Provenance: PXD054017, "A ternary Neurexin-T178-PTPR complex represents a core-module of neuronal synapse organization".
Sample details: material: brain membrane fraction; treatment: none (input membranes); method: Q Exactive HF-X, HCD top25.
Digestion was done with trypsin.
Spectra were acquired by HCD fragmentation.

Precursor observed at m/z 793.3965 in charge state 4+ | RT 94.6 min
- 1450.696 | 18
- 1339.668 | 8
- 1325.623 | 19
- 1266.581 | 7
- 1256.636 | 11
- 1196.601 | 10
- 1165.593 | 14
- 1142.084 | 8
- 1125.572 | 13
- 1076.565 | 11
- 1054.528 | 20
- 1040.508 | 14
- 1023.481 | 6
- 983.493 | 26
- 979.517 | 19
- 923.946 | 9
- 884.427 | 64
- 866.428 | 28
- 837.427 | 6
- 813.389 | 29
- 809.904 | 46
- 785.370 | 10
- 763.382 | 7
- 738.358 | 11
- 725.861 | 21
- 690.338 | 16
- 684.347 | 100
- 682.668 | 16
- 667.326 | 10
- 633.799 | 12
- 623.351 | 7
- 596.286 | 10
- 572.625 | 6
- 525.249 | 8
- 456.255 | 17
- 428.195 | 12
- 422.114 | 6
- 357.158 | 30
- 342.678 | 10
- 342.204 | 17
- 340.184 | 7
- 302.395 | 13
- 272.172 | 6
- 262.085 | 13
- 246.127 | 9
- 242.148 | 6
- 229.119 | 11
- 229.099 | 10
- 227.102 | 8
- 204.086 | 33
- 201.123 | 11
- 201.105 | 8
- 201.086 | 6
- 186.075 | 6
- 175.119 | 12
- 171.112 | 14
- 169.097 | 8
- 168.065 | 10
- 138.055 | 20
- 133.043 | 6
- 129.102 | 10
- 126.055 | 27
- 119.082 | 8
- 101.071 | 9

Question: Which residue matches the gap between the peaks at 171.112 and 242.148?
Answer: The difference is 71.036, which corresponds to alanine (A), residue mass 71.037.

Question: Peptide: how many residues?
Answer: 31 residues.

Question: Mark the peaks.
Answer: 101.071 [immonium Q], 169.097 [int(AP)], 171.112 [b2], 175.119 [y1], 201.086 [int(AE)], 201.105 [int(PM-CO)], 227.102 [int(PE)], 229.099 [int(PM)], 242.148 [b3], 272.172 [y2], 340.184 [int(PEL)], 342.678 [y6(2+)], 357.158 [int(PMQ)], 428.195 [int(APMQ)], 456.255 [y4], 525.249 [int(PAPMQ)], 596.286 [int(PAPMQA)], 633.799 [b12(2+)], 667.326 [y6-NH3], 684.347 [y6], 690.338 [b13(2+)], 725.861 [b14(2+)], 785.370 [b7], 809.904 [b16(2+)], 813.389 [y7], 866.428 [y8-H2O], 884.427 [y8], 923.946 [b18(2+)], 983.493 [y9], 1023.481 [b20(2+)], 1040.508 [b10], 1054.528 [y10], 1125.572 [y11], 1196.601 [y12], 1266.581 [b12], 1450.696 [b14]

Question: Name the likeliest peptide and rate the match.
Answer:
1. LGAEEERPGTPELAPAPMQAAAVAEPMPSPR	very high, 99%

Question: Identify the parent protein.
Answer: SH3 and multiple ankyrin repeat domains protein 3 (Shank3, Q4ACU6, Mus musculus), residues 1225 to 1255.

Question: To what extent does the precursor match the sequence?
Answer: The error is +1.0 ppm relative to the theoretical m/z of 793.3957.